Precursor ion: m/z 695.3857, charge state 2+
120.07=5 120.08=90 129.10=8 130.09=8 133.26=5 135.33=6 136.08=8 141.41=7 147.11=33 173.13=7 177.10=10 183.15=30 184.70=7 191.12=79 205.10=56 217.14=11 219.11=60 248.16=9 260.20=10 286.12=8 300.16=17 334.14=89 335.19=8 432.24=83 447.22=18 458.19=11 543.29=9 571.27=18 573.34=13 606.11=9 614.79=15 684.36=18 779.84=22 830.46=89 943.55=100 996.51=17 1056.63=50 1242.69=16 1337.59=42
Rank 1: FGELLDENVILK
Match confidence: 75%
Competing matches: FGEILDENVILK, probability 25%
Annotated peaks for the first candidate: 120.08 is imm F; 129.10 is y(1)-H2O; 130.09 is y(1)-NH3; 147.11 is y(1); 177.10 is a(2); 205.10 is b(2); 260.20 is y(2); 300.16 is int. GEL; 334.14 is b(3); 447.22 is b(4); 458.19 is int. DENV; 830.46 is y(7); 943.55 is y(8); 1056.63 is y(9); 1242.69 is y(11)

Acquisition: The study covers Spodoptera frugiperda and Trichoplusia ni. Sample conditions: strain: High Five; material: cells; extract: tryptic peptides, high pH reversed-phase prefractionated; method: MaxQuant Andromeda peak list, HCD FTMS. Digestion enzyme: trypsin. Where isotope peaks gave a fragment's charge, it was converted to its singly charged m/z.